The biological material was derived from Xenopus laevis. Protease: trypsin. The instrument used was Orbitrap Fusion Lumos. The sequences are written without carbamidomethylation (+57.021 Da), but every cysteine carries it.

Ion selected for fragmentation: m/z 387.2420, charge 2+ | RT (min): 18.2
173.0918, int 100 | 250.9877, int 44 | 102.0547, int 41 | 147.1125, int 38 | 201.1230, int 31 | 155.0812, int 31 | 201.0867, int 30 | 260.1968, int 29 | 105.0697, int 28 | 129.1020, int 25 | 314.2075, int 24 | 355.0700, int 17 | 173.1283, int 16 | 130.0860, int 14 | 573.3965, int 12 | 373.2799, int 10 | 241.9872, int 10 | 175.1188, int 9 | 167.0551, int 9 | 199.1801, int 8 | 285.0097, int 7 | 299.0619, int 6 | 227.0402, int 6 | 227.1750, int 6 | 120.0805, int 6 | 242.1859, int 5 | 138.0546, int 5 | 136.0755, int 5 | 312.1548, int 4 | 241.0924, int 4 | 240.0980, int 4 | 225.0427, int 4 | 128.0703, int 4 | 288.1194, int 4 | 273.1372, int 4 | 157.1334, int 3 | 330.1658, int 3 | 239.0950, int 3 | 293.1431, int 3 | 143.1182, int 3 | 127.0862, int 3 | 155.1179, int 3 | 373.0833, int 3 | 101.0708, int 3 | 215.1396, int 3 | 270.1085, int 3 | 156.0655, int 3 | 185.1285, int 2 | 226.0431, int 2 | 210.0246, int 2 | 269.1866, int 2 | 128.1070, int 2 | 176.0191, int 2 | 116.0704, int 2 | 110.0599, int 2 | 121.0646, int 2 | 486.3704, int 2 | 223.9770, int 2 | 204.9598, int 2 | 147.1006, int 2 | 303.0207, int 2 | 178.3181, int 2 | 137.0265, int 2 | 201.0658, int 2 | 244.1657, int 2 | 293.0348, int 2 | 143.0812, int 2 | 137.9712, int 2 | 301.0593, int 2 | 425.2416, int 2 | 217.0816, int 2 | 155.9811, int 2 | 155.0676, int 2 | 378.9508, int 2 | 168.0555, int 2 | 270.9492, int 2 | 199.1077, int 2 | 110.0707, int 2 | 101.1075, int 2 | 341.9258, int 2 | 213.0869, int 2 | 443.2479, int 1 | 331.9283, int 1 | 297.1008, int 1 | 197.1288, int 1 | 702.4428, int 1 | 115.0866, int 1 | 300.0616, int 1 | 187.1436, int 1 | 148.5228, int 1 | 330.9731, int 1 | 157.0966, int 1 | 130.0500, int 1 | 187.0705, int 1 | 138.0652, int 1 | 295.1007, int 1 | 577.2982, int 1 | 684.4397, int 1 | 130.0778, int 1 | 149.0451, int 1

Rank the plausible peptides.
AESILLK - high

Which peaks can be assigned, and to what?
ion	m/z
Imm-K	101.1075
Imm-E	102.0547
y1-H2O	129.1020
y1-NH3	130.0860
y1	147.1125
a2	173.0918
b2	201.0867
y2-H2O	242.1859
y2	260.1968
b3-H2O	270.1085
b3	288.1194
int. ESI-H2O	312.1548
int. SIL	314.2075
int. ESI	330.1658
y3	373.2799
int. ESIL	443.2479
y4	486.3704
y5	573.3965
y6	702.4428

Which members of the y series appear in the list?
y1, y2, y3, y4, y5 and y6.